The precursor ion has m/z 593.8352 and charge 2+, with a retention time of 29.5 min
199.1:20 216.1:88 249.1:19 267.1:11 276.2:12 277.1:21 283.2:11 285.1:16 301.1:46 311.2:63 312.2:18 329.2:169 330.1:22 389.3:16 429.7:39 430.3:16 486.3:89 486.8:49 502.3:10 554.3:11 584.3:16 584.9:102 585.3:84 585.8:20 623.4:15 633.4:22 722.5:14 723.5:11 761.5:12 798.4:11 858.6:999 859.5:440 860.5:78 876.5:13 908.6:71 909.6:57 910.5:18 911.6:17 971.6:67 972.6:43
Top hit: NTLPGAMILTR
How sure: confident
Modifications: none
Molecular formula: C51H91N15O15S
Bonds covered: 5 of 10
Source protein: Transketolase (Blon_1096, B7GQV6)
Taxon: Bifidobacterium longum
Neutral mass: 1185.656 Da
Peak labels:
* 216.1 = b2
* 276.2 = y2
* 301.1 = a3
* 311.2 = b3-H2O
* 329.2 = b3
* 389.3 = y3
* 429.7 = y8 2+
* 486.3 = y9 2+
* 554.3 = b6
* 584.9 = precursor-H2O 2+
* 633.4 = y5
* 798.4 = b8
* 858.6 = y8
* 859.5 = y8 iso1
* 971.6 = y9
* 972.6 = y9 iso1

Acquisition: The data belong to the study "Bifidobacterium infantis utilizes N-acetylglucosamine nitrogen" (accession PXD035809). Species in the dataset: Bifidobacterium longum subsp. infantis and Bifidobacterium longum subsp. infantis ATCC 15697 = JCM 1222 = DSM 20088. Sample details: strain: ATCC 15697 (UMA 272); material: cells; medium: modified MRS with L-cysteine 0.03% only; time: mid-exponential phase. Digestion was done with trypsin. The instrument was Orbitrap Fusion. Fragments were measured at unit resolution, so match them within 0.5 m/z.